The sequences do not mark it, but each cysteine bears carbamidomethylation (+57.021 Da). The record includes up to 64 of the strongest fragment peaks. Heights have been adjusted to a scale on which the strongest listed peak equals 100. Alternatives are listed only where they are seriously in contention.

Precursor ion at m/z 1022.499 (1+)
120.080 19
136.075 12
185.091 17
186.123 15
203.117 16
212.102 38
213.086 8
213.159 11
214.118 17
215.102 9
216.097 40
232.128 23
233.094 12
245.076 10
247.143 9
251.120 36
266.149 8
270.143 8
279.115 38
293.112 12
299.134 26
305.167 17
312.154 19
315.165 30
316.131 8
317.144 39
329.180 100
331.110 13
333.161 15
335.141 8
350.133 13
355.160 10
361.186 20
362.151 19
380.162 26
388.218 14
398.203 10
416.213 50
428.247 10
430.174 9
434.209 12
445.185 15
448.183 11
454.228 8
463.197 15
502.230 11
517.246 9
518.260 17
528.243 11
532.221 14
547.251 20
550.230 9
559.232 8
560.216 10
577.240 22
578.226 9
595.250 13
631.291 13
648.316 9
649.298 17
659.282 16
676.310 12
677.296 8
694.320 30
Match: FMTTNVPNV
Certainty: 99%
Chemical formula: C45H71N11O14S
Matched intensity: 47%
Backbone bonds with an ion: 5 of 8
Source protein: Alpha-adducin (ADD1, P35611)
Measured neutral mass: 1021.492 Da
Order not fixed by the main ion series: F1-M2, T4-N5, N8-V9
Identified fragments:
329.180  y3
416.213  int(TTNV)
317.144  int(TTN)
279.115  b2
251.120  a2
694.320  b6
315.165  int(TNV)
380.162  b3
299.134  int(TTN-H2O)
232.128  y2
577.240  b5-H2O
120.080  F immonium
214.118  y2-H2O
463.197  b4-H2O
595.250  b5
676.310  b6-H2O
448.183  int(MTTN)
428.247  y4
578.226  b5-NH3
677.296  b6-NH3

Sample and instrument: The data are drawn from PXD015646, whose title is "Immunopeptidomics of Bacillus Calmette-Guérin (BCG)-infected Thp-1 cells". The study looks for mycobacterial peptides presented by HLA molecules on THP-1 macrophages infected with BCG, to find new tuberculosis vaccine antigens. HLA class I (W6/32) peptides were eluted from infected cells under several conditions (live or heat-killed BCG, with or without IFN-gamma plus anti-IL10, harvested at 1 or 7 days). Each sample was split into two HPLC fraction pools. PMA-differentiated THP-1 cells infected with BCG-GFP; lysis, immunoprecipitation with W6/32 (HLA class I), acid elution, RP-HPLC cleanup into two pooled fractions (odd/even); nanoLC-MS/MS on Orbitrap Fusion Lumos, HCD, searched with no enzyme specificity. Conditions of this sample: organism: Homo sapiens infected with Mycobacterium bovis BCG; strain: THP-1; material: macrophage-like cells (PMA-differentiated); treatment: infection with BCG-GFP; extract: HLA class I-bound peptides (W6/32 immunoprecipitation); fraction: pooled odd HPLC fractions. No enzymatic digestion preceded the measurement of these peptides. What were the spectra measured on? Orbitrap Fusion Lumos.